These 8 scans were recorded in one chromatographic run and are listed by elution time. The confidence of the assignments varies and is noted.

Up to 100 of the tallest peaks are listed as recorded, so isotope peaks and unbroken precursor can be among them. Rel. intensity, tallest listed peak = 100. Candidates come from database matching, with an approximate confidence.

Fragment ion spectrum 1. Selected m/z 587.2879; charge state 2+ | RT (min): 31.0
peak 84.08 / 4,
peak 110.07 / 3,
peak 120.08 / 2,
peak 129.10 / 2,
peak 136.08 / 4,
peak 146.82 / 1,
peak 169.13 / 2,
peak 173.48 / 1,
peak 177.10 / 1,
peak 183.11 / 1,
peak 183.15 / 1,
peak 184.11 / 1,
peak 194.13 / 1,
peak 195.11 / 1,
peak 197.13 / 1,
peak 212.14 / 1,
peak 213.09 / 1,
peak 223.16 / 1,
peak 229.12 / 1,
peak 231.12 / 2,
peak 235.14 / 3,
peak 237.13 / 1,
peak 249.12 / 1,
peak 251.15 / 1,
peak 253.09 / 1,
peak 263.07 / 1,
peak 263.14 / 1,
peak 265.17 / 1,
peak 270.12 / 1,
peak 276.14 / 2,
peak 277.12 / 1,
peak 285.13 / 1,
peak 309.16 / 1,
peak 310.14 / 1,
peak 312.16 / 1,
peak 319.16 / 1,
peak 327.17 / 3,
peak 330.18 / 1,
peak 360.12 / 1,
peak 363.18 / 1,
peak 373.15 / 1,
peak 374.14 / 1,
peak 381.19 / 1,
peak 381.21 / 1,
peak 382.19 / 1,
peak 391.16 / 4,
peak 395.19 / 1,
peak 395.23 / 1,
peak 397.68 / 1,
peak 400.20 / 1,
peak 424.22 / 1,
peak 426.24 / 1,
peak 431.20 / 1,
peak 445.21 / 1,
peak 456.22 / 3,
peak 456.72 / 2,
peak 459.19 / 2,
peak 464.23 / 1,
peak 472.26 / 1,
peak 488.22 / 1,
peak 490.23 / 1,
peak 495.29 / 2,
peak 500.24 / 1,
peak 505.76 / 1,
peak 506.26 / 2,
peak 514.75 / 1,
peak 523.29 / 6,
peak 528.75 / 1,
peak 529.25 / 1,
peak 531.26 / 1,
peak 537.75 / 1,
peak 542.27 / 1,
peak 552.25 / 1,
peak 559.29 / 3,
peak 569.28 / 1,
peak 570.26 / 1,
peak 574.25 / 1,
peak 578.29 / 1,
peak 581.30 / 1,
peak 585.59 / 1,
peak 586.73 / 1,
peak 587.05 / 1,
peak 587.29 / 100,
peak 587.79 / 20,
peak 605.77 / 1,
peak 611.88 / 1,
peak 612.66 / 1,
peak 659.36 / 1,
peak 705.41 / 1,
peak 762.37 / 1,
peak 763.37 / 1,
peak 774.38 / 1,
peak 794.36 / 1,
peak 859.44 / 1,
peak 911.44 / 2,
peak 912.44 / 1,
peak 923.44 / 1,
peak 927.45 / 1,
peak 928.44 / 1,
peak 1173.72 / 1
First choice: YVHDKHFEV (0.98)
Explained peaks: 84.08 -> imm(K-NH3) | 110.07 -> imm(H) | 120.08 -> imm(F) | 136.08 -> imm(Y) | 229.12 -> y2-H2O | 235.14 -> a2 | 263.14 -> b2 | 330.18 -> y5++ | 381.19 -> internal HDK | 400.20 -> b3 | 456.22 -> y7++ | 456.72 -> y7++ iso1 | 464.23 -> b7++ | 505.76 -> y8++ | 528.75 -> b8++ | 529.25 -> b8++ iso1 | 531.26 -> y4 | 542.27 -> internal KHFE | 578.29 -> p-H2O++ | 587.29 -> p++ | 587.79 -> p++ iso1 | 659.36 -> y5 | 762.37 -> b6-H2O | 763.37 -> b6-H2O iso1 | 774.38 -> y6 | 911.44 -> y7 | 912.44 -> y7 iso1 | 927.45 -> b7

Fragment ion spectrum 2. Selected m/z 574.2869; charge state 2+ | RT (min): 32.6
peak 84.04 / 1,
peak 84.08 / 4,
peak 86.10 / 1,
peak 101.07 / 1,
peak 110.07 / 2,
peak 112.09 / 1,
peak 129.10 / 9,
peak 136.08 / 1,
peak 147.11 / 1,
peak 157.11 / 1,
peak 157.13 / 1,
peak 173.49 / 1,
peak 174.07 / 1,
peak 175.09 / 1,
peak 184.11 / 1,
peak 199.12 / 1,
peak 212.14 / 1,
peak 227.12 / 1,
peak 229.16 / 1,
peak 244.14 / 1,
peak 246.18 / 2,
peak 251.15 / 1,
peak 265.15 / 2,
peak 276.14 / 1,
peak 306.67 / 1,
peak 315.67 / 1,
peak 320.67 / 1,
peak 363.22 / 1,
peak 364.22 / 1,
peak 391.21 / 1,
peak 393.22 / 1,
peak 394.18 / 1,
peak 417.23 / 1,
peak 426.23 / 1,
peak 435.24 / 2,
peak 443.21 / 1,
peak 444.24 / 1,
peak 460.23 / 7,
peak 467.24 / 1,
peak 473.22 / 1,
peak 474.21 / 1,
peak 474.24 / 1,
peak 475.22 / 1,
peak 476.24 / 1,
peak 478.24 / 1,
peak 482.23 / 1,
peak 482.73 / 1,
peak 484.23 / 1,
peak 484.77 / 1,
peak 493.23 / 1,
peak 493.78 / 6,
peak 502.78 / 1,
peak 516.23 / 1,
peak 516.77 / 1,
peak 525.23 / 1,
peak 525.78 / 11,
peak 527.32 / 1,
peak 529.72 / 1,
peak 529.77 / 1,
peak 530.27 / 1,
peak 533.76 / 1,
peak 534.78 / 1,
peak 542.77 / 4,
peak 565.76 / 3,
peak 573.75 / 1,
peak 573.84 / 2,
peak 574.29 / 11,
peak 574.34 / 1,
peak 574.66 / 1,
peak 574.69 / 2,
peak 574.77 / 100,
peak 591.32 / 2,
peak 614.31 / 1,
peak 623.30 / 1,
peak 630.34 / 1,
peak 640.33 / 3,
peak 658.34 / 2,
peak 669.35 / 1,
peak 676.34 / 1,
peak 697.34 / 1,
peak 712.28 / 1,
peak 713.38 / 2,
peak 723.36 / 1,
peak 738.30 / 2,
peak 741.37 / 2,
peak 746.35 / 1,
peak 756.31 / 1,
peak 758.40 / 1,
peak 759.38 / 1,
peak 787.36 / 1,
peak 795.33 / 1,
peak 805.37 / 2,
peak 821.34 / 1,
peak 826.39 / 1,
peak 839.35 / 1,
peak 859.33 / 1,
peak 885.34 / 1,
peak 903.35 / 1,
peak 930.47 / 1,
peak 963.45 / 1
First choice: not identified

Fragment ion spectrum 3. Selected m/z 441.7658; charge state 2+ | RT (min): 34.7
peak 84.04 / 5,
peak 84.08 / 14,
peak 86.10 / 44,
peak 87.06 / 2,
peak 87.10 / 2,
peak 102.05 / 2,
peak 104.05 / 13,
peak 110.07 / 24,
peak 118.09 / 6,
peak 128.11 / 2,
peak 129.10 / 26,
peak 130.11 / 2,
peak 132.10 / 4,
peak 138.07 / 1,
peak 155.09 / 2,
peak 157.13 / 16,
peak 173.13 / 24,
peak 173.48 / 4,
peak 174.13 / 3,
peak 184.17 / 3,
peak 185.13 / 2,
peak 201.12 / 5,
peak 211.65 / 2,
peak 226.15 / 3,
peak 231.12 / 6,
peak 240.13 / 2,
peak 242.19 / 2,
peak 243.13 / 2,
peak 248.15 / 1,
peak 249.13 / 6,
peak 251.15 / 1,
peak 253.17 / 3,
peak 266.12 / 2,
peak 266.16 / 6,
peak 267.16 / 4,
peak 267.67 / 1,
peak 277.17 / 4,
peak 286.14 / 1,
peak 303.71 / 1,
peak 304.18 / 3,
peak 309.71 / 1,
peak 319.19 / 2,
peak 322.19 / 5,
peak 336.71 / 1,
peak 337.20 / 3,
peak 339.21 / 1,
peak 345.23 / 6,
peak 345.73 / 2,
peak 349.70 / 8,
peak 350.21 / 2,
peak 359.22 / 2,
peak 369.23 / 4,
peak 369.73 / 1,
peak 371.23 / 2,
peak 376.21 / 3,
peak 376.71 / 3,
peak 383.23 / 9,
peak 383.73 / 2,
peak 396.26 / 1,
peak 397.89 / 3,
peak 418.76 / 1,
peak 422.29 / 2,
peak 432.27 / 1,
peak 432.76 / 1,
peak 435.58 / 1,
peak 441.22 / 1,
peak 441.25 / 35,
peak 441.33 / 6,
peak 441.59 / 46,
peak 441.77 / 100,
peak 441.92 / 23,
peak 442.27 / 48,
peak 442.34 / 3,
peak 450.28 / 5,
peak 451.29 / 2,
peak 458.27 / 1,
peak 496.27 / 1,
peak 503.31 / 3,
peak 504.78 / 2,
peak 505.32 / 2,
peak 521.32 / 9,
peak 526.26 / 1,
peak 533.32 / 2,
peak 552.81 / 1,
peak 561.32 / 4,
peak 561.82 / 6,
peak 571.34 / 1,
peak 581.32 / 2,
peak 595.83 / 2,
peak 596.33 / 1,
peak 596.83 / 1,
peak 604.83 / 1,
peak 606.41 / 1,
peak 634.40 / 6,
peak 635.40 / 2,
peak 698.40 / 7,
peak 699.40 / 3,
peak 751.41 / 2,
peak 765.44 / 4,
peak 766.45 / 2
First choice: ALHKAIMV (0.95)
Explained peaks: 84.08 -> imm(K-NH3) | 86.10 -> imm(L/I) | 87.10 -> imm(L/I) iso1 | 104.05 -> imm(M) | 110.07 -> imm(H) | 118.09 -> y1 | 157.13 -> a2 | 185.13 -> b2 | 249.13 -> y2 | 251.15 -> internal LH | 266.16 -> internal HK | 304.18 -> b3-H2O | 322.19 -> b3 | 337.20 -> internal HKA | 349.70 -> y6++ | 350.21 -> y6++ iso1 | 383.23 -> b7++ | 383.73 -> b7++ iso1 | 422.29 -> a4 | 432.27 -> b4-H2O | 432.76 -> p-H2O++ | 441.77 -> p++ | 442.27 -> p++ iso1 | 450.28 -> b4 | 451.29 -> b4 iso1 | 503.31 -> b5-H2O | 521.32 -> b5 | 606.41 -> a6 | 634.40 -> b6 | 635.40 -> b6 iso1 | 698.40 -> y6 | 699.40 -> y6 iso1 | 765.44 -> b7 | 766.45 -> b7 iso1

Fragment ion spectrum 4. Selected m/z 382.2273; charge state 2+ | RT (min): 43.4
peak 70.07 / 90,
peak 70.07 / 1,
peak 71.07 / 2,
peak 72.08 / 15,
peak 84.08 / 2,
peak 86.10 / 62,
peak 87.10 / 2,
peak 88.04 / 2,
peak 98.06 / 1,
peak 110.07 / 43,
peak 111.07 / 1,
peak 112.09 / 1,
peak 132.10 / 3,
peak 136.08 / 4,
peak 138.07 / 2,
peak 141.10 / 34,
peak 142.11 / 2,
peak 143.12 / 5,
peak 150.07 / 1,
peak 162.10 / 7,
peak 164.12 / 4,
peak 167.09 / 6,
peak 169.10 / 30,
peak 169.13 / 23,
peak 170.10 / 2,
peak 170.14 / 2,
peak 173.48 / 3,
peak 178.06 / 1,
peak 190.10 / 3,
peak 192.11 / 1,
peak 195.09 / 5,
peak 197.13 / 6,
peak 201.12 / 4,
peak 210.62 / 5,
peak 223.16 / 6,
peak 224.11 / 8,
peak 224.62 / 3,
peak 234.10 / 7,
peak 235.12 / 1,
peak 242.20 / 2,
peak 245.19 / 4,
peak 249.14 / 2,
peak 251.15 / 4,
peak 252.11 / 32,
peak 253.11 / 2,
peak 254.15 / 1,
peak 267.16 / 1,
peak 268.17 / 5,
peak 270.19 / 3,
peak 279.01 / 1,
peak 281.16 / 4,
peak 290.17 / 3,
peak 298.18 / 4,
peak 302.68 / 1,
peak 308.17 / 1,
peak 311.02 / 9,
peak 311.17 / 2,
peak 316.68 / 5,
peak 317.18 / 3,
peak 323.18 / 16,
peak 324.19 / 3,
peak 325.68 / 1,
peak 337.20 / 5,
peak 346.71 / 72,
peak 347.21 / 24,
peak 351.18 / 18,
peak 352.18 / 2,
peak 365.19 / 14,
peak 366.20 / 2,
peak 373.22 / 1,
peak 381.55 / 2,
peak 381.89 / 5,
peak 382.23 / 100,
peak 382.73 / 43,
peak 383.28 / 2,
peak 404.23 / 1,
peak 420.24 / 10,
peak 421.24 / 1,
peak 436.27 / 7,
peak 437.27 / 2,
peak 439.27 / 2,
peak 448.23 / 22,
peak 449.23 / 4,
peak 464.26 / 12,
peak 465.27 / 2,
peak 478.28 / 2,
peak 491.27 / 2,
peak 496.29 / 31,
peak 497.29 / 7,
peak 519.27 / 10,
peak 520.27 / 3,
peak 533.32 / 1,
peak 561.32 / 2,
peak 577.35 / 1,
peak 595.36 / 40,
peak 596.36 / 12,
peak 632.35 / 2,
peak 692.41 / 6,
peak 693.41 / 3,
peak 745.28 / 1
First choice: APVGGHIL (0.90)
Explained peaks: 70.07 -> imm(P) | 71.07 -> imm(P) iso1 | 72.08 -> imm(V) | 86.10 -> imm(L/I) | 87.10 -> imm(L/I) iso1 | 110.07 -> imm(H) | 111.07 -> imm(H) iso1 | 132.10 -> y1 | 141.10 -> a2 | 142.11 -> a2 iso1 | 167.09 -> internal GH-CO | 169.10 -> b2 | 169.13 -> internal PV-CO | 170.10 -> b2 iso1 | 170.14 -> internal PV-CO iso1 | 195.09 -> internal GH | 197.13 -> internal PV | 223.16 -> internal HI-CO | 245.19 -> y2 | 251.15 -> internal HI | 252.11 -> internal GGH | 253.11 -> internal GGH iso1 | 254.15 -> internal PVG | 268.17 -> b3 | 298.18 -> y6++ | 308.17 -> internal GHI | 311.17 -> internal PVGG | 316.68 -> b7++ | 317.18 -> b7++ iso1 | 346.71 -> y7++ | 347.21 -> y7++ iso1 | 351.18 -> internal VGGH | 352.18 -> internal VGGH iso1 | 365.19 -> internal GGHI | 366.20 -> internal GGHI iso1 | 373.22 -> p-H2O++ | 382.23 -> p++ | 382.73 -> p++ iso1 | 439.27 -> y4 | 448.23 -> internal PVGGH | 449.23 -> internal PVGGH iso1 | 491.27 -> a6 | 496.29 -> y5 | 497.29 -> y5 iso1 | 519.27 -> b6 | 520.27 -> b6 iso1 | 561.32 -> internal PVGGHI | 595.36 -> y6 | 596.36 -> y6 iso1 | 632.35 -> b7 | 692.41 -> y7 | 693.41 -> y7 iso1

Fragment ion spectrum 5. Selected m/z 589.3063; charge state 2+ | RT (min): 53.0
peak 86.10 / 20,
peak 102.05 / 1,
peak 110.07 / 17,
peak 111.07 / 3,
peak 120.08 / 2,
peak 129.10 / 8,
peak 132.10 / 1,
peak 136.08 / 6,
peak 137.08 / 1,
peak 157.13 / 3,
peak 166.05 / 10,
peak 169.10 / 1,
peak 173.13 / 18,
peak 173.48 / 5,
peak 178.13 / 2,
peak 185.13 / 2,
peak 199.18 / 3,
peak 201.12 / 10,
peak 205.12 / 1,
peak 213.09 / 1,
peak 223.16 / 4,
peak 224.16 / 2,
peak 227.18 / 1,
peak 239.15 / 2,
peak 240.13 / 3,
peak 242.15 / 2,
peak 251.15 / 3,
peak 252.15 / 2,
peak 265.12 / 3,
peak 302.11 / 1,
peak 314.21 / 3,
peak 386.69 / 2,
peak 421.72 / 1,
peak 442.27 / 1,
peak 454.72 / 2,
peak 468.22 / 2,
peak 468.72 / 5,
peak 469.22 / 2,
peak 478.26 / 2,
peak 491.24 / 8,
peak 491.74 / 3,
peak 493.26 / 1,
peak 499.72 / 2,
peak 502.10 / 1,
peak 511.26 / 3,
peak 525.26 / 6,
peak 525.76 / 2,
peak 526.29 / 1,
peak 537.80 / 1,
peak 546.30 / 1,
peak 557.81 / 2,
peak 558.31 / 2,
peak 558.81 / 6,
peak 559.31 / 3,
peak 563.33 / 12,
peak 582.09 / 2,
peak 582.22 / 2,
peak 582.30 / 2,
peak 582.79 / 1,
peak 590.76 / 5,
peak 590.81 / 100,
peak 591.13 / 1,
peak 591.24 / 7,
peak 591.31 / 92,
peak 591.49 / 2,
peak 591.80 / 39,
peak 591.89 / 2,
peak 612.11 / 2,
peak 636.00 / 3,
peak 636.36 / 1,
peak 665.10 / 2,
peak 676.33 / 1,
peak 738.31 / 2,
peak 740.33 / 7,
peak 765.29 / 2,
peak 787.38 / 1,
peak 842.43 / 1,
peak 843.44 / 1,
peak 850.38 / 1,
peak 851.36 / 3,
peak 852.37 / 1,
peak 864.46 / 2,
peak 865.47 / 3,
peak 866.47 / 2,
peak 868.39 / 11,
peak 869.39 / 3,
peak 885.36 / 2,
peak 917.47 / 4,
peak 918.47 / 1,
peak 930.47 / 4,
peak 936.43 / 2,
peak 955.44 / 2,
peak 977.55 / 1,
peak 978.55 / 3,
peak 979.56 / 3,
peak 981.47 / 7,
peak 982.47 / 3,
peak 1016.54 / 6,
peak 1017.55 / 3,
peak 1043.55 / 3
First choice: unidentified

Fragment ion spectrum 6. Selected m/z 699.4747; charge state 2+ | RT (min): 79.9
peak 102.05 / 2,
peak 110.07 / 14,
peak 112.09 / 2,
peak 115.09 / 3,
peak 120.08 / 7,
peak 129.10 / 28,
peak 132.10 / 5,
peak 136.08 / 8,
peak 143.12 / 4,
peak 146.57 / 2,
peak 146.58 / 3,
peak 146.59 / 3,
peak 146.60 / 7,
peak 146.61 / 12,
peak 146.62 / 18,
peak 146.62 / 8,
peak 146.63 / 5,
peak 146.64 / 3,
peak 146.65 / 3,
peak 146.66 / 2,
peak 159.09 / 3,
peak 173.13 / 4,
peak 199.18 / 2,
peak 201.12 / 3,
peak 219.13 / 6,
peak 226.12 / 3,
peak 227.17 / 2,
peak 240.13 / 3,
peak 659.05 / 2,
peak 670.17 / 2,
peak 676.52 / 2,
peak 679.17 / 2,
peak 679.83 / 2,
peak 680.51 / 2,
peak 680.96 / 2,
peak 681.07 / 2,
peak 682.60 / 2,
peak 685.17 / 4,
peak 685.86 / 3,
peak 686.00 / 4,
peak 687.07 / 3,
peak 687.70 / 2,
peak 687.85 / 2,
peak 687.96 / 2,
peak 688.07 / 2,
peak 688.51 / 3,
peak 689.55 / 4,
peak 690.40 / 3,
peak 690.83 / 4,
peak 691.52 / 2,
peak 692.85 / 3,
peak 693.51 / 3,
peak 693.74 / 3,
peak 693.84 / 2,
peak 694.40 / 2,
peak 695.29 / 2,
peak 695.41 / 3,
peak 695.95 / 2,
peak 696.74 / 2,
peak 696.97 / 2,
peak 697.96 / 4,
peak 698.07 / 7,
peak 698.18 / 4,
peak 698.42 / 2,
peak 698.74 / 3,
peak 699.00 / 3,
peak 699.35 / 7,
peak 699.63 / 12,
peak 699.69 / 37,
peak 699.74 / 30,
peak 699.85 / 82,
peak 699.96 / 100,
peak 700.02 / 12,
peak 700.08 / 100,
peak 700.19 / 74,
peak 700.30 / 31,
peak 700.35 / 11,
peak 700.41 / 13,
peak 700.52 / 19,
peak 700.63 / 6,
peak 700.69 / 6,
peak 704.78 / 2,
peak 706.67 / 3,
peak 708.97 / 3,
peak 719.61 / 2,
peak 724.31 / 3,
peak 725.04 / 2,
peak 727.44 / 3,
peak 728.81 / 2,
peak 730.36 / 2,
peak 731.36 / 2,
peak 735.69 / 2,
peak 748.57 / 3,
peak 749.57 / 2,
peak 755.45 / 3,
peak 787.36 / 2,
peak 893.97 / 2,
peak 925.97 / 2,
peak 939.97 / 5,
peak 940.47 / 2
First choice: no confident match

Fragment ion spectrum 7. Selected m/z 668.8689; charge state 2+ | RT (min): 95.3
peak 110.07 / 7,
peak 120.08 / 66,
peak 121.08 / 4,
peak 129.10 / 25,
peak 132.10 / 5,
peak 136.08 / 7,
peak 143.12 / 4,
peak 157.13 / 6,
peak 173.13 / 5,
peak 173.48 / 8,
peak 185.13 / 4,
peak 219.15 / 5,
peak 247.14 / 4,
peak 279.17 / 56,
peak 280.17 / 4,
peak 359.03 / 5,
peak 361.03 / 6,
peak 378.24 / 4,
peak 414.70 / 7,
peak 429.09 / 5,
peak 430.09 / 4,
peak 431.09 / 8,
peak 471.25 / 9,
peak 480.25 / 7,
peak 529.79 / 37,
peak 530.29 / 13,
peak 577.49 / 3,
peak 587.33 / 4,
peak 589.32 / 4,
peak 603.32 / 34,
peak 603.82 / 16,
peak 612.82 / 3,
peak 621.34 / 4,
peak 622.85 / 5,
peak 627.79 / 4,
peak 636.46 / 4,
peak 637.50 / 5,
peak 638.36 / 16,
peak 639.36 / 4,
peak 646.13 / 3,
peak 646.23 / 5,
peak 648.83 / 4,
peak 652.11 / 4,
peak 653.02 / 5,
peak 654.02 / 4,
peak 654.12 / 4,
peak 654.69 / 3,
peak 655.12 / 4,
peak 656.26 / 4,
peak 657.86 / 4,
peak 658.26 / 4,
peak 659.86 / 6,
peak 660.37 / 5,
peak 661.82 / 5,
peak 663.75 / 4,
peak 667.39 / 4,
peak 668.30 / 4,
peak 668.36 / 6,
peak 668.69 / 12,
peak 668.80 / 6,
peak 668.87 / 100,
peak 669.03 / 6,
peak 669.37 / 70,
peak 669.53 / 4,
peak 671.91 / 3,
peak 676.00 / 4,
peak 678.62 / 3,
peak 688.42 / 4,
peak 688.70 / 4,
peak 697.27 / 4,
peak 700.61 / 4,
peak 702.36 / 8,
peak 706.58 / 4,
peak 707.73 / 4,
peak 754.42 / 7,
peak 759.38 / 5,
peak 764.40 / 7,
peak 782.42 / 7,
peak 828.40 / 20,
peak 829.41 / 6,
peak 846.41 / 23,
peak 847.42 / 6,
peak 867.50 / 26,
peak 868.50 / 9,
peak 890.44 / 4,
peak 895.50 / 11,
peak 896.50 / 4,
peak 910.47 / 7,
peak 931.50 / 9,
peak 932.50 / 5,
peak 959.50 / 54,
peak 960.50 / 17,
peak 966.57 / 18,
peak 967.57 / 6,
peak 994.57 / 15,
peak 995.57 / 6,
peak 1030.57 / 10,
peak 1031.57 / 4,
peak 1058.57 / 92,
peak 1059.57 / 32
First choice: RM(+15.99)LGLDGSLVFL (0.99)
Explained peaks: 120.08 -> imm(F) | 121.08 -> imm(F) iso1 | 132.10 -> y1 | 219.15 -> internal VF-CO | 247.14 -> internal VF | 279.17 -> y2 | 280.17 -> y2 iso1 | 378.24 -> y3 | 414.70 -> b8-H2O++ | 471.25 -> b9-H2O++ | 480.25 -> b9++ | 529.79 -> b10++ | 530.29 -> b10++ iso1 | 587.33 -> b5 | 603.32 -> b11++ | 603.82 -> b11++ iso1 | 638.36 -> b6-CH4SO | 639.36 -> b6-CH4SO iso1 | 659.86 -> p-H2O++ | 668.87 -> p++ | 669.37 -> p++ iso1 | 702.36 -> b6 | 759.38 -> b7 | 782.42 -> b8-CH4SO | 828.40 -> b8-H2O | 829.41 -> b8-H2O iso1 | 846.41 -> b8 | 847.42 -> b8 iso1 | 895.50 -> b9-CH4SO | 896.50 -> b9-CH4SO iso1 | 931.50 -> a9 | 932.50 -> a9 iso1 | 959.50 -> b9 | 960.50 -> b9 iso1 | 994.57 -> b10-CH4SO | 995.57 -> b10-CH4SO iso1 | 1030.57 -> a10 | 1031.57 -> a10 iso1 | 1058.57 -> b10 | 1059.57 -> b10 iso1

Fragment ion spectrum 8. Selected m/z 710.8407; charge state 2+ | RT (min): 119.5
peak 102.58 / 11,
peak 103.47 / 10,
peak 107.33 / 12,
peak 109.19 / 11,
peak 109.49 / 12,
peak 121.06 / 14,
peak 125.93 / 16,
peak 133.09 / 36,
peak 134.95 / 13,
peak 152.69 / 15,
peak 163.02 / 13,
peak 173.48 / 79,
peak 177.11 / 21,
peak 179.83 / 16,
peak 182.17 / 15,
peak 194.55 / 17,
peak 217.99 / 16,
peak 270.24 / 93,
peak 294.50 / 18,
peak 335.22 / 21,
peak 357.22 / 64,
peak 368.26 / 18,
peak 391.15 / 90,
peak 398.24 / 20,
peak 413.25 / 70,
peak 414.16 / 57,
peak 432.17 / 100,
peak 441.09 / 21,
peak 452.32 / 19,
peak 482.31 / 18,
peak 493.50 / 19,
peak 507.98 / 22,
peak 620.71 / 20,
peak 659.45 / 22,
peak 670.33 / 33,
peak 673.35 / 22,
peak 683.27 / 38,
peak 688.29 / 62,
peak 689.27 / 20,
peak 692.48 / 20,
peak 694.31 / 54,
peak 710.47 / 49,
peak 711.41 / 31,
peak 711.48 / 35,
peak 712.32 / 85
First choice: none found

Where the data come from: Sampled organism(s): Homo sapiens. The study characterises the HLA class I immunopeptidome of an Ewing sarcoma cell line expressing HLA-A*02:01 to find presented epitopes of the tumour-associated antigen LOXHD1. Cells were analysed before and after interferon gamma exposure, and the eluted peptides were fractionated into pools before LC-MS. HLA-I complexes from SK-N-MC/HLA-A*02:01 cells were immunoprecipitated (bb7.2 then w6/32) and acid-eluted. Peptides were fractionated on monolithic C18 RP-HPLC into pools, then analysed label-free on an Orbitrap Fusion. Experimental condition: run type: fraction series; strain: SK-N-MC expressing HLA-A*02:01; material: cells; health: Ewing sarcoma; treatment: interferon gamma; dose: 100 IU/mL; time: 24 h; extract: HLA class I peptides (bb7.2 immunoprecipitation); fraction: 6. The peptides went into the measurement without being digested by a protease. The mass spectrometer used was Orbitrap Fusion, with HCD as the fragmentation method.